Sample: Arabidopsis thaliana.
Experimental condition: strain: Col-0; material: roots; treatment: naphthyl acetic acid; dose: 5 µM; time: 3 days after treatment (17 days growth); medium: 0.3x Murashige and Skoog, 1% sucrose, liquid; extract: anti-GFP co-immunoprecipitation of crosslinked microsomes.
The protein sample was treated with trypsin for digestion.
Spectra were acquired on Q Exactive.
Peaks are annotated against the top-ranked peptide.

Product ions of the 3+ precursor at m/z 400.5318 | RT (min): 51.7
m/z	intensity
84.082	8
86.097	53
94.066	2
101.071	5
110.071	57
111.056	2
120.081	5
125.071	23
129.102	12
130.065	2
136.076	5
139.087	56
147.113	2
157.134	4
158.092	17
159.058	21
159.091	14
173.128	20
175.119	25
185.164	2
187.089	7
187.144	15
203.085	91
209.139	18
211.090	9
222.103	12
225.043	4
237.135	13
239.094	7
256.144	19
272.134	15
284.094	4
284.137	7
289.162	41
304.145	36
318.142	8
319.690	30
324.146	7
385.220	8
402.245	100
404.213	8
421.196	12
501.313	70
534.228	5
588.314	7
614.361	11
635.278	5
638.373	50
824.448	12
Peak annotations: 402.245: y4, 501.313: y5, 110.071: imm H, 86.097: imm L/I, 638.373: y6, 289.162: y3, 319.690: y6++, 175.119: y1, 256.144: internal-PW-CO, 209.139: internal-HV-CO, 158.092: y1-NH3, 272.134: y3-NH3, 159.091: imm W, 237.135: internal-HV, 421.196: internal-PWH, 824.448: y7, 385.220: y4-NH3, 404.213: y7-NH3++, 284.137: internal-PW, 324.146: internal-WH, 635.278: b5-CH4SO
Peptide: M[Oxidation]MPWHVLGGR
Confidence: low, 60%
Lower-ranked matches: MM[Oxidation]PWHVLGGR - very low, 35%
Measured neutral mass: 1198.574 Da